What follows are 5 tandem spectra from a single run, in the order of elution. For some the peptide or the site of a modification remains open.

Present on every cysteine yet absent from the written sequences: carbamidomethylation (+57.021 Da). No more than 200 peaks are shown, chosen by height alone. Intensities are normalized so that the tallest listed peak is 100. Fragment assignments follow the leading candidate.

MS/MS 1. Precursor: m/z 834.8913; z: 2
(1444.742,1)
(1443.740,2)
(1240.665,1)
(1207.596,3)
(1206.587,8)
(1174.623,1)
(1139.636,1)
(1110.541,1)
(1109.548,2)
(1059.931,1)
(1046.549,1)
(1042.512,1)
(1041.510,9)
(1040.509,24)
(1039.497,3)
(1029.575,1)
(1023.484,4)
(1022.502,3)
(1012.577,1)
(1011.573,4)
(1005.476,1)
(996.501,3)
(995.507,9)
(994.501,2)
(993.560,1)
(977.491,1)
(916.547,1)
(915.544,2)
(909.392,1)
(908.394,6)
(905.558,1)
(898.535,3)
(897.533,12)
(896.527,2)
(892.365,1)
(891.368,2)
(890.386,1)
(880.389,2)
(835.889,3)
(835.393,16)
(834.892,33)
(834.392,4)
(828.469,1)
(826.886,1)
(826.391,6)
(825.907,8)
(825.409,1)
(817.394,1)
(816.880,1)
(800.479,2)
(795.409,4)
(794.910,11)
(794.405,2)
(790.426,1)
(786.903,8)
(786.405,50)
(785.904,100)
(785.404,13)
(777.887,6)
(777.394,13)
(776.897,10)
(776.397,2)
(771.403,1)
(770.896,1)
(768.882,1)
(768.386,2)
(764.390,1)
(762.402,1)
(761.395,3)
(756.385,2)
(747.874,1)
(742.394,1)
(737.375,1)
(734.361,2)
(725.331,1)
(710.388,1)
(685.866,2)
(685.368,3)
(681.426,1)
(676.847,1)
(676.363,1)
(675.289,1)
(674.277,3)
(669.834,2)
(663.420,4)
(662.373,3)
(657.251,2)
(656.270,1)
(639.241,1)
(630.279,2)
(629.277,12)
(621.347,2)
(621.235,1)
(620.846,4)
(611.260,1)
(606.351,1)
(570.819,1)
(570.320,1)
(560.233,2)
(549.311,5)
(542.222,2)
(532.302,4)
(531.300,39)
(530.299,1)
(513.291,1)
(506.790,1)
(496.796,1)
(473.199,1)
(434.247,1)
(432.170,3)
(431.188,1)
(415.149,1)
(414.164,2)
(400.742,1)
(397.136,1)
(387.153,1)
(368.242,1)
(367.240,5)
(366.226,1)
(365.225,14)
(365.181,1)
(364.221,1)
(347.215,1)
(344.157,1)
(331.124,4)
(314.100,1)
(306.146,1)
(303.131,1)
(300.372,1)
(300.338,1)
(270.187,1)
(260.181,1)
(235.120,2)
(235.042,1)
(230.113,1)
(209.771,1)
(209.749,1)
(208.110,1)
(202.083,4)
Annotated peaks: {"365.225": "y3 +PSR[Label:13C(6)]", "629.277": "y5 +PS[Phospho]", "761.395": "y6 +K[Label:2H(4)]", "995.507": "y8 +PH", "1109.548": "y9 +N", "669.834": "y11++ +TQ", "734.361": "y12++ +E", "202.083": "b2 +SN", "331.124": "b3 +E", "432.170": "b4 +T", "560.233": "b5 +Q", "674.277": "b6 +N", "908.394": "b8 +PH", "1040.509": "b9 +K[Label:2H(4)]", "347.215": "y3-H2O", "434.247": "y4-H3PO4", "531.300": "y5-H3PO4", "611.260": "y5-H2O", "663.420": "y6-H3PO4", "800.479": "y7-H3PO4", "400.742": "y7-H3PO4++", "897.533": "y8-H3PO4", "977.491": "y8-H2O", "1011.573": "y9-H3PO4", "1139.636": "y10-H3PO4", "570.320": "y10-H3PO4++", "620.846": "y11-H3PO4++", "685.368": "y12-H3PO4++", "742.394": "y13-H3PO4++", "314.100": "b3-NH3", "414.164": "b4-H2O", "415.149": "b4-NH3", "542.222": "b5-H2O", "656.270": "b6-H2O", "657.251": "b6-NH3", "890.386": "b8-H2O", "891.368": "b8-NH3", "1022.502": "b9-H2O", "1023.484": "b9-NH3", "1206.587": "b11-H3PO4", "303.131": "a3", "880.389": "a8", "785.904": "precursor-H3PO4++", "826.391": "precursor-NH3++", "834.892": "precursor++", "230.113": "TQ internal", "235.120": "PH internal", "270.187": "HK[Label:2H(4)] internal", "344.157": "TQN internal", "367.240": "PHK[Label:2H(4)] internal", "473.199": "NETQ internal", "366.226": "y3 isotope", "368.242": "PHK[Label:2H(4)] internal isotope", "532.302": "y5-H3PO4 isotope", "570.819": "y10-H3PO4++ isotope", "621.347": "y11-H3PO4++ isotope", "630.279": "y5 isotope", "685.866": "y12-H3PO4++ isotope", "762.402": "y6 isotope", "786.405": "precursor-H3PO4++ isotope", "786.903": "precursor-H3PO4++ 2nd isotope", "826.886": "precursor-NH3++ isotope", "835.393": "precursor++ isotope", "835.889": "precursor++ 2nd isotope", "892.365": "b8-NH3 isotope", "898.535": "y8-H3PO4 isotope", "909.392": "b8 isotope", "1012.577": "y9-H3PO4 isotope", "1041.510": "b9 isotope", "1042.512": "b9 2nd isotope", "1207.596": "b11-H3PO4 isotope"}
Leading candidate: SNETQNPHK[Label:2H(4)]PS[Phospho]PSR[Label:13C(6)]
Probability: 0.98
Alternatives: none
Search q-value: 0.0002 | Protein: DNA-directed primase/polymerase protein (PRIMPOL, Q96LW4)

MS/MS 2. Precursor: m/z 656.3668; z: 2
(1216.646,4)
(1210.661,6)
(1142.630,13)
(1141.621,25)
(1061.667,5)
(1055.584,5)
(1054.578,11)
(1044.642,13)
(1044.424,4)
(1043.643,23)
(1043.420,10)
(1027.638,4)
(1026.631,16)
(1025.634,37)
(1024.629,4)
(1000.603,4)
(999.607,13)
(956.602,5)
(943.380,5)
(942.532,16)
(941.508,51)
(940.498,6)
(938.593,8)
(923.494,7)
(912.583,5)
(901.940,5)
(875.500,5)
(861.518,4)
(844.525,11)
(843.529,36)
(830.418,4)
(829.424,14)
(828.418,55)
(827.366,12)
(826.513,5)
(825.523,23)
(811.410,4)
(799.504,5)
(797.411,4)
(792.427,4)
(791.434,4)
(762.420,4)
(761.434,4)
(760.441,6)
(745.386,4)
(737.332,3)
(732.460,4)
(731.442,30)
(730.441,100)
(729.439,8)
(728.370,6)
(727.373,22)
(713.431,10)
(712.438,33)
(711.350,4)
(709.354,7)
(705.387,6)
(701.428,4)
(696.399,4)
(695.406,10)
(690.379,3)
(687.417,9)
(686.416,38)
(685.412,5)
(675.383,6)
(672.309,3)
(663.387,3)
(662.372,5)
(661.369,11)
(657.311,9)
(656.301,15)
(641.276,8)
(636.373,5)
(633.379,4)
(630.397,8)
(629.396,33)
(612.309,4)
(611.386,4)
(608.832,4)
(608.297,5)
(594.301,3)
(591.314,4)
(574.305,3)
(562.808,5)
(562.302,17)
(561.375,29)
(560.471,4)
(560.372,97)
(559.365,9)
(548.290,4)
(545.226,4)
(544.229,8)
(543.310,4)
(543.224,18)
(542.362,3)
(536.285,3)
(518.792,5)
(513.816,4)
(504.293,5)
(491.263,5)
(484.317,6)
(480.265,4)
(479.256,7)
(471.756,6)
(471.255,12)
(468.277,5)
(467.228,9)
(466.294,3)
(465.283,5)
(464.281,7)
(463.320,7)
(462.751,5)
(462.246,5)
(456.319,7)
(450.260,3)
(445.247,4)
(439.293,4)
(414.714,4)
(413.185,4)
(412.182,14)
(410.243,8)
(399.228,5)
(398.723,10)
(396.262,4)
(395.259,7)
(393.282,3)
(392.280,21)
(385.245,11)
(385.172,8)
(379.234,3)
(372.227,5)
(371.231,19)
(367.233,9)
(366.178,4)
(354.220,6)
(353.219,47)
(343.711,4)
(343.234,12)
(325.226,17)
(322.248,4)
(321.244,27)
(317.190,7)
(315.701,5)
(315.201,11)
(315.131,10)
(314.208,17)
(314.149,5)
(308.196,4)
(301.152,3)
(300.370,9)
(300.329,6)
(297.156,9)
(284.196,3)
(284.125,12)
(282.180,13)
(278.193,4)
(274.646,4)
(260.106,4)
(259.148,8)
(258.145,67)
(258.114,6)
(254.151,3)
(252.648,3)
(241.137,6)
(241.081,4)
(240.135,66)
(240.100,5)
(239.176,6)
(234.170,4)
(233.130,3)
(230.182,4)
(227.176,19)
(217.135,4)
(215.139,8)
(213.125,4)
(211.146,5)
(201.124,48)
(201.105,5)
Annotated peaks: {"321.244": "y3 +GIK[Label:2H(4)]", "392.280": "y4 +A", "463.320": "y5 +A", "560.372": "y6 +P", "727.373": "y7 +S[Phospho]", "828.418": "y8 +T", "414.714": "y8++", "941.508": "y9 +L", "471.255": "y9++", "1054.578": "y10 +L", "1141.621": "y11 +S", "258.145": "b3 +AVS", "371.231": "b4 +L", "484.317": "b5 +L", "629.396": "y7-H3PO4", "709.354": "y7-H2O", "315.201": "y7-H3PO4++", "730.441": "y8-H3PO4", "843.529": "y9-H3PO4", "923.494": "y9-H2O", "462.246": "y9-H2O++", "956.602": "y10-H3PO4", "518.792": "y10-H2O++", "1043.643": "y11-H3PO4", "562.302": "y11-H2O++", "240.135": "b3-H2O", "353.219": "b4-H2O", "343.234": "a4", "456.319": "a5", "201.124": "SL internal", "215.139": "LT internal", "227.176": "LL internal", "297.156": "PAAG internal", "314.208": "SLL internal", "410.243": "PAAGI internal", "241.137": "b3-H2O isotope", "259.148": "b3 isotope", "315.701": "y7-H3PO4++ isotope", "322.248": "y3 isotope", "354.220": "b4-H2O isotope", "393.282": "y4 isotope", "462.751": "y9-H2O++ isotope", "471.756": "y9++ isotope", "561.375": "y6 isotope", "562.808": "y11-H2O++ isotope", "630.397": "y7-H3PO4 isotope", "728.370": "y7 isotope", "731.442": "y8-H3PO4 isotope", "829.424": "y8 isotope", "844.525": "y9-H3PO4 isotope", "1044.642": "y11-H3PO4 isotope", "1055.584": "y10 isotope", "1142.630": "y11 isotope"}
Leading candidate: AVSLLTS[Phospho]PAAGIK[Label:2H(4)]
Probability: 0.99
Alternatives: none
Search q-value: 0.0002 | Protein: Nuclear protein MDM1 (MDM1, Q8TC05)

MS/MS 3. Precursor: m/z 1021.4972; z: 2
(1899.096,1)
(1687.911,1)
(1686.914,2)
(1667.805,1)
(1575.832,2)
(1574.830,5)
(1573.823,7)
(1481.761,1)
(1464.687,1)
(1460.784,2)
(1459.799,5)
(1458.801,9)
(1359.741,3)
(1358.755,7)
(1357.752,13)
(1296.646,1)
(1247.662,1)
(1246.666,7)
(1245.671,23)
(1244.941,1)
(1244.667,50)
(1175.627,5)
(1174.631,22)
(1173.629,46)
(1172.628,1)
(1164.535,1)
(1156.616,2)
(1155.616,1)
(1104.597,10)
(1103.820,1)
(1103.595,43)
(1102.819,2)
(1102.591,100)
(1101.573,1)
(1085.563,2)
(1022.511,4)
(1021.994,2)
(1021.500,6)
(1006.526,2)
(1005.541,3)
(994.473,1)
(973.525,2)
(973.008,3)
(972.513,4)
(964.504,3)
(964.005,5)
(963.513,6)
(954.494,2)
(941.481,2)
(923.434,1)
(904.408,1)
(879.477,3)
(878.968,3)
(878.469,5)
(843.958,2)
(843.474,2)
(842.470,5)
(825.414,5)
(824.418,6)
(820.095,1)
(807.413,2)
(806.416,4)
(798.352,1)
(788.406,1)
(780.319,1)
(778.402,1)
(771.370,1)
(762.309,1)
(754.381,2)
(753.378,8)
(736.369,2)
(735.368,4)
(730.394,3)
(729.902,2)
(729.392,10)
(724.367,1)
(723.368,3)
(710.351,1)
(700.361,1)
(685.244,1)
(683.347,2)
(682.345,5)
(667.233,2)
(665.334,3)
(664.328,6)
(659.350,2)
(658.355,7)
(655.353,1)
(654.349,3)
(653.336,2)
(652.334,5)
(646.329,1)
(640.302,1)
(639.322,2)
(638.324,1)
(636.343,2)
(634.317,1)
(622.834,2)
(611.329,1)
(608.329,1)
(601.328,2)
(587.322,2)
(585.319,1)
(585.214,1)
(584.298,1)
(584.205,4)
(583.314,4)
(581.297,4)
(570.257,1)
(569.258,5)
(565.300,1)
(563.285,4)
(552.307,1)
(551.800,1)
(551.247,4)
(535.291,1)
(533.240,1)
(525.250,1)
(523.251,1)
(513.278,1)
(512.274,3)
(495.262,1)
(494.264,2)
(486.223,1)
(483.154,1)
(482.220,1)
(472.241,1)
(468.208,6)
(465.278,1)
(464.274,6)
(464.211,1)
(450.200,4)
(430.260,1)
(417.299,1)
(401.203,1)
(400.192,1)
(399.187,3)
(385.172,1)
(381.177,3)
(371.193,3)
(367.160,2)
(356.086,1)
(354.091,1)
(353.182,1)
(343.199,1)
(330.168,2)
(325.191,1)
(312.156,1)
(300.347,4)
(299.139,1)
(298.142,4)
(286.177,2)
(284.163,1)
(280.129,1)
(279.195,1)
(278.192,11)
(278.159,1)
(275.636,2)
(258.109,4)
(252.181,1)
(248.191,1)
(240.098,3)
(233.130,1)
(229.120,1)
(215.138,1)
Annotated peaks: {"278.192": "y2 +PR[Label:13C(6)]", "464.274": "y3 +W", "601.328": "y4 +H", "658.355": "y5 +G", "729.392": "y6 +A", "842.470": "y7 +L", "1005.541": "y8 +Y", "1102.591": "y9 +P", "551.800": "y9++", "1173.629": "y10 +A", "587.322": "y10++", "1244.667": "y11 +A", "622.834": "y11++", "1357.752": "y12 +L", "1458.801": "y13 +T", "1573.823": "y14 +D", "1686.914": "y15 +L", "843.958": "y15++", "356.086": "b3 +TSS[Phospho]", "584.205": "b5 +LD", "685.244": "b6 +T", "1085.563": "y9-NH3", "1156.616": "y10-NH3", "878.469": "y16-H3PO4++", "258.109": "b3-H3PO4", "371.193": "b4-H3PO4", "486.223": "b5-H3PO4", "667.233": "b6-H2O", "700.361": "b7-H3PO4", "780.319": "b7-H2O", "972.513": "precursor-H3PO4++", "1021.500": "precursor++", "215.138": "TL internal", "229.120": "LD internal", "286.177": "TLA internal", "312.156": "LDT-H2O internal", "330.168": "LDT internal", "401.203": "DTLA internal", "483.154": "SS[Phospho]LD internal", "639.322": "PYLAGH internal", "279.195": "y2 isotope", "465.278": "y3 isotope", "552.307": "y9++ isotope", "585.214": "b5 isotope", "730.394": "y6 isotope", "843.474": "y7 isotope", "878.968": "y16-H3PO4++ isotope", "879.477": "y16-H3PO4++ 2nd isotope", "973.008": "precursor-H3PO4++ isotope", "1021.994": "precursor++ isotope", "1103.595": "y9 isotope", "1104.597": "y9 2nd isotope", "1174.631": "y10 isotope", "1175.627": "y10 2nd isotope", "1245.671": "y11 isotope", "1246.666": "y11 2nd isotope", "1247.662": "y11 3rd isotope", "1358.755": "y12 isotope", "1459.799": "y13 isotope", "1574.830": "y14 isotope", "1575.832": "y14 2nd isotope", "1687.911": "y15 isotope"}
Leading candidate: TSS[Phospho]LDTLAAPYLAGHWPR[Label:13C(6)]
Probability: 0.80
Alternatives: T[Phospho]SSLDTLAAPYLAGHWPR[Label:13C(6)] [0.10]; TS[Phospho]SLDTLAAPYLAGHWPR[Label:13C(6)] [0.05]
The fragments leave the site open.
Protein: Protein FAM117B (FAM117B, Q6P1L5)

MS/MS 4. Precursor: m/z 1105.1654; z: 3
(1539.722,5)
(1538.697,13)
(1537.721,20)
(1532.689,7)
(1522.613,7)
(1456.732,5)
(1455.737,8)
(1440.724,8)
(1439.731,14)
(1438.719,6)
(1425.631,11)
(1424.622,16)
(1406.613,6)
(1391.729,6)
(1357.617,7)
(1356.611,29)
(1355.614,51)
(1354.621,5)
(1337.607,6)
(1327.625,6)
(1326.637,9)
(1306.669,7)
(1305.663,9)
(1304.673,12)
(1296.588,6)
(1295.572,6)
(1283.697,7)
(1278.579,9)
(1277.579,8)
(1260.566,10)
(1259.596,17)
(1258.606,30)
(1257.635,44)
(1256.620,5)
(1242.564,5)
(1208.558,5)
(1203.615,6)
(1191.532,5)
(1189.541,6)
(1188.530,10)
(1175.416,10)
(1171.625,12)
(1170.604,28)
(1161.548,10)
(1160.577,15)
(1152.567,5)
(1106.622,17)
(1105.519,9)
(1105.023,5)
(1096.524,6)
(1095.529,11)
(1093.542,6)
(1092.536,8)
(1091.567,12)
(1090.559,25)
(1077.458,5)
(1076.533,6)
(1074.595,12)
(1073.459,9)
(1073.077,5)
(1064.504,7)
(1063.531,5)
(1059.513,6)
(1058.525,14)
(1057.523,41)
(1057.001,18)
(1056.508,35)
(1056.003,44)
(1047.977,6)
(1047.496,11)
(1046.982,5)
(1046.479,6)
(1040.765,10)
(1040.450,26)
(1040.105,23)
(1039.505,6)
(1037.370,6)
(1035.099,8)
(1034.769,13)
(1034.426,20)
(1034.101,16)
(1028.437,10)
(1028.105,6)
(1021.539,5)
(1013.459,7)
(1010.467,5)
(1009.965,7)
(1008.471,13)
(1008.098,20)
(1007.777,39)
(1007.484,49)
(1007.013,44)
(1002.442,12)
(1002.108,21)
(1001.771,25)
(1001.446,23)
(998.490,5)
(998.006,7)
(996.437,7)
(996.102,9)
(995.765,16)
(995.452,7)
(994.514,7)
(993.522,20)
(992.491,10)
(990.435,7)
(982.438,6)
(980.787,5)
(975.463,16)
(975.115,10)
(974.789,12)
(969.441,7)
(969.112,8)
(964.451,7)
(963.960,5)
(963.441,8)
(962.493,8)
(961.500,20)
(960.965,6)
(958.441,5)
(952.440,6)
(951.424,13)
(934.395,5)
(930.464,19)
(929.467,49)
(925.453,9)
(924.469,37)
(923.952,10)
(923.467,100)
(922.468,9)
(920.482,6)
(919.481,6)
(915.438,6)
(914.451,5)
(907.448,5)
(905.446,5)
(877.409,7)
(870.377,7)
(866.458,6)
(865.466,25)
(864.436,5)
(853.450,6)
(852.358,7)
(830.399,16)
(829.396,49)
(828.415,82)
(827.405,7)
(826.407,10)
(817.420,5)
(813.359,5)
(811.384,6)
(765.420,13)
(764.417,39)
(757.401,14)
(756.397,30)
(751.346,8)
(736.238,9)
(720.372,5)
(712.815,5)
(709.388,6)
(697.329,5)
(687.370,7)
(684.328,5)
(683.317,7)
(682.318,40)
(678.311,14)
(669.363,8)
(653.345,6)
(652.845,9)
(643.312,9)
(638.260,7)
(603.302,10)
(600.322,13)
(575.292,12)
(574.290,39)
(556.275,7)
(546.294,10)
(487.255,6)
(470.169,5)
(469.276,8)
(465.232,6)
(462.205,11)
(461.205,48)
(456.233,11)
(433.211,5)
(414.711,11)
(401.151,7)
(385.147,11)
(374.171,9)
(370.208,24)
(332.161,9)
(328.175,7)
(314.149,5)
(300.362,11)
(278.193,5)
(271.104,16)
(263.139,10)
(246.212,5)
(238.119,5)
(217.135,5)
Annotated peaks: {"328.175": "y2 +M[Oxidation]R[Label:13C(6)]", "456.233": "y3 +Q", "603.302": "y4 +F", "828.415": "y6 +PQ", "414.711": "y6++", "929.467": "y7 +T", "465.232": "y7++", "1057.523": "y8 +Q", "1170.604": "y9 +L", "1283.697": "y10 +I", "1455.737": "y12 +GD", "1009.965": "y17++", "951.424": "b10", "1064.504": "b11 +L", "1208.558": "b13 +SG", "764.417": "y6-CH4SO", "811.384": "y6-NH3", "865.466": "y7-CH4SO", "993.522": "y8-CH4SO", "1039.505": "y8-H2O", "1438.719": "y12-NH3", "952.440": "y16-H2O++", "1001.446": "y17-NH3++", "934.395": "b10-NH3", "1191.532": "b13-NH3", "1277.579": "b14-H2O", "1532.689": "b17-H3PO4", "765.420": "y6-CH4SO isotope", "930.464": "y7 isotope", "1010.467": "y17++ isotope", "1058.525": "y8 isotope", "1278.579": "b14-H2O isotope", "1456.732": "y12 isotope"}
Leading candidate: VASSSSGNNFLSGSPAS[Phospho]PMGDILQTPQFQM[Oxidation]R[Label:13C(6)]
Probability: 0.75
Alternatives: VASSSSGNNFLSGS[Phospho]PASPMGDILQTPQFQM[Oxidation]R[Label:13C(6)] [0.10]
The fragments leave the site open.
Protein: Nuclear mitotic apparatus protein 1 (NUMA1, Q14980)

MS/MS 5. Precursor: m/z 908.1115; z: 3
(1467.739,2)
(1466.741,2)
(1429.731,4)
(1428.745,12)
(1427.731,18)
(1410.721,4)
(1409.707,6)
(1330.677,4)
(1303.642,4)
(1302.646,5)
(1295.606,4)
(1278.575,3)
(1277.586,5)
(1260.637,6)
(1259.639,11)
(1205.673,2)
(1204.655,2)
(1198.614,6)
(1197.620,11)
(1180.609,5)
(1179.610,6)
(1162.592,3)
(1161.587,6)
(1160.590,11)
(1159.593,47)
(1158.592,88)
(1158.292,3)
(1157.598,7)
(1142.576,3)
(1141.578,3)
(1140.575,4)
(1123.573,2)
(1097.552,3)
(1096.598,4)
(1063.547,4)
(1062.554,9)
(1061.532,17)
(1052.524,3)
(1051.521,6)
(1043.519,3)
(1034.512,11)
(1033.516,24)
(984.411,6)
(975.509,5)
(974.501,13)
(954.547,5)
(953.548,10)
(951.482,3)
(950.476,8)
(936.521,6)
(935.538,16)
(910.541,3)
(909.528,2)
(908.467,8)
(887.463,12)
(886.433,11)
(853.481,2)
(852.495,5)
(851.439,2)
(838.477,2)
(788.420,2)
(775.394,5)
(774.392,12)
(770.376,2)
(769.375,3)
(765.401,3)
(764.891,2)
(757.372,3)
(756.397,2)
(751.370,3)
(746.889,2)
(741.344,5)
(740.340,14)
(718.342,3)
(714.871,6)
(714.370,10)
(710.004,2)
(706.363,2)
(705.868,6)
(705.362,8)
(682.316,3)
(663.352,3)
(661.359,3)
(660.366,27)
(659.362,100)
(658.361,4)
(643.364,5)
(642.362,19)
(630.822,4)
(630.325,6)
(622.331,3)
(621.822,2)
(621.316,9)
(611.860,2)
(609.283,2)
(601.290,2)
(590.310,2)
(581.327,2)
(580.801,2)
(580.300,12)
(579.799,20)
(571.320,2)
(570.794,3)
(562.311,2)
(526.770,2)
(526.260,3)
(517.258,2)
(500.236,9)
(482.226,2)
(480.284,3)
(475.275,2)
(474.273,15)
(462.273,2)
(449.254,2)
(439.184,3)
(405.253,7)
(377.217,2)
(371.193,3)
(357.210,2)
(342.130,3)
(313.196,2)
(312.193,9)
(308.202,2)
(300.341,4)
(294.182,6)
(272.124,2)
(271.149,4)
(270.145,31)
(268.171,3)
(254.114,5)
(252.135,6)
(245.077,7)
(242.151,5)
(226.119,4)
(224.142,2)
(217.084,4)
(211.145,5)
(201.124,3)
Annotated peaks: {"268.171": "y2 +SR[Label:13C(6)]", "562.311": "y4 +FF", "659.362": "y5 +P", "774.392": "y6 +D", "974.501": "y8 +SL", "1061.532": "y9 +S", "1158.592": "y10 +P", "579.799": "y10++", "1259.639": "y11 +T", "630.325": "y11++", "1330.677": "y12 +A", "1427.731": "y13 +P", "714.370": "y13++", "764.891": "y14++ +T", "1142.576": "y21++", "245.077": "b2 +DE", "342.130": "b3 +P", "439.184": "b4 +P", "984.411": "b9", "1295.606": "b12 +PLT", "1043.519": "y9-H2O", "1140.575": "y10-H2O", "570.794": "y10-H2O++", "621.316": "y11-H2O++", "1409.707": "y13-H2O", "705.362": "y13-H2O++", "718.342": "b7-H3PO4", "886.433": "b9-H3PO4", "1197.620": "b12-H3PO4", "1277.586": "b12-H2O", "217.084": "a2", "201.124": "SL internal", "211.145": "PL internal", "252.135": "TPA-H2O internal", "254.114": "PSS-H2O internal", "270.145": "TPA internal", "272.124": "PSS internal", "294.182": "PLT-H2O internal", "312.193": "PLT internal", "371.193": "TPAT internal", "405.253": "PPPL internal", "480.284": "PAPLT internal", "500.236": "PSSLD internal", "581.327": "PLTPAT internal", "271.149": "TPA internal isotope", "313.196": "PLT internal isotope", "580.300": "y10++ isotope", "580.801": "y10++ 2nd isotope", "621.822": "y11-H2O++ isotope", "630.822": "y11++ isotope", "660.366": "y5 isotope", "705.868": "y13-H2O++ isotope", "706.363": "y13-H2O++ 2nd isotope", "714.871": "y13++ isotope", "775.394": "y6 isotope", "975.509": "y8 isotope", "1141.578": "y10-H2O isotope", "1159.593": "y10 isotope", "1160.590": "y10 2nd isotope", "1161.587": "y10 3rd isotope", "1198.614": "b12-H3PO4 isotope", "1260.637": "y11 isotope", "1410.721": "y13-H2O isotope", "1428.745": "y13 isotope"}
Leading candidate: DEPPPLS[Phospho]PAPLTPATPSSLDPFFSR[Label:13C(6)]
Probability: 0.99
Alternatives: none
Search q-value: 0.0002 | Protein: E3 ubiquitin-protein ligase HUWE1 (HUWE1, Q7Z6Z7)

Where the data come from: Organism of origin: Homo sapiens. Recorded for this sample: strain: Jurkat (CD22BBz CAR clone) co-incubated with NALM6; material: cells; time: 15 min co-incubation; extract: phosphopeptides (TiO2 and Fe-NTA enrichment); fraction: high pH fraction 11. enzyme=trypsin. Instrument: Q Exactive HF-X; fragmentation: HCD.